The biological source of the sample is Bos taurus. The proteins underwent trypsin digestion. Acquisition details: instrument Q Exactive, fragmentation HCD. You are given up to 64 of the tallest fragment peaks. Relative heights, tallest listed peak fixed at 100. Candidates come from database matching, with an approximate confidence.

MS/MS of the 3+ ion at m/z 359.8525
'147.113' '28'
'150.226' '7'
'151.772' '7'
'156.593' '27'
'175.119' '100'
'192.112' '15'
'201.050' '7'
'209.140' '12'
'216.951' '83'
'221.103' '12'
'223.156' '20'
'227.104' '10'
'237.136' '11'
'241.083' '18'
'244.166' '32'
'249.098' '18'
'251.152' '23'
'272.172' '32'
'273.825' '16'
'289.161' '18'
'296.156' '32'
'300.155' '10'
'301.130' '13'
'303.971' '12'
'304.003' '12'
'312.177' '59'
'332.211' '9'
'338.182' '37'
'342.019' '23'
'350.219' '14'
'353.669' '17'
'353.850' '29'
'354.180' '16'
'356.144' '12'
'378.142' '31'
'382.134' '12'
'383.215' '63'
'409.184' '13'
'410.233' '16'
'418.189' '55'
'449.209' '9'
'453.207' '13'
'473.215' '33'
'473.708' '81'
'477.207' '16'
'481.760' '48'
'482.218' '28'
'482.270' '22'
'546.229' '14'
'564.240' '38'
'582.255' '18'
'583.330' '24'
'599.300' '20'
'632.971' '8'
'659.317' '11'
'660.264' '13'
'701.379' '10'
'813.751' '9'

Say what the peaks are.
175.119 -> y1 +R, 312.177 -> y2 +H, 156.593 -> y2++, 383.215 -> y3 +A, 192.112 -> y3++, 583.330 -> y5 +SL, 410.233 -> y7++ +HV, 273.825 -> y7+++, 582.255 -> b5, 241.083 -> b2-H2O, 378.142 -> b3-H2O, 477.207 -> b4-H2O, 564.240 -> b5-H2O, 353.850 -> precursor-H2O+++, 354.180 -> precursor-NH3+++, 453.207 -> EHVS internal

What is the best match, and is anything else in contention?
EEHVSLAHR, secure